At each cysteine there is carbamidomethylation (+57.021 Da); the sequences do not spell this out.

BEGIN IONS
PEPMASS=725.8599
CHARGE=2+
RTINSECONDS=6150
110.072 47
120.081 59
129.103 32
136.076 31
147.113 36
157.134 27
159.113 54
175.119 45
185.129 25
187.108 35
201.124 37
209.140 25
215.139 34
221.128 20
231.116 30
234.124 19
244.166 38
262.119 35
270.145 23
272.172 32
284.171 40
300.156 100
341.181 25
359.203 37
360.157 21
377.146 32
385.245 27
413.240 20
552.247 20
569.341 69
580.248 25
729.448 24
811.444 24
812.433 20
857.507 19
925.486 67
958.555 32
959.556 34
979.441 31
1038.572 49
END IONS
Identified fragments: 159.113 (a2) | 147.113 (y1) | 187.108 (b2) | 129.103 (y1-H2O) | 979.441 (y8) | 341.181 (b4-H2O) | 270.145 (b3-H2O)
Sequence: SVTAITNDMEELK - 90%
Formula: C60H103N15O24S
Monoisotopic mass: 1449.7021 Da
Precursor error: +2.2 ppm
Backbone bonds with an ion: 3 of 12
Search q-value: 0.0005
Protein: Chondroitin sulfate synthase mig-22 (mig-22, P45895)
Position in protein: 565-577
Organism: Caenorhabditis elegans
Order not fixed by the main ion series: S1-V2, T3-I5, T6-L12
Probable second peptide in the scan: LADILNNQPISPR/2 at m/z 725.91, with 175.119 (y1) | 185.129 (b2) | 272.172 (y2) | 300.156 (b3) | 359.203 (y3) | 413.240 (b4) | 569.341 (y5) | 811.444 (y7) | 925.486 (y8) | 1038.572 (y9)

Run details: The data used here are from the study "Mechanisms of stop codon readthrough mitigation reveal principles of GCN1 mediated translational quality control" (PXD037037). The study's record names Caenorhabditis elegans and Homo sapiens. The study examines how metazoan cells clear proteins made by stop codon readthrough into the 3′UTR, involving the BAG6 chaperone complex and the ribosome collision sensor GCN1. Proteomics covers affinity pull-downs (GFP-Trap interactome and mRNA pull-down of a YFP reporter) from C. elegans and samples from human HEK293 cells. Proteins were digested with trypsin. Data were collected with HCD fragmentation on Q Exactive HF.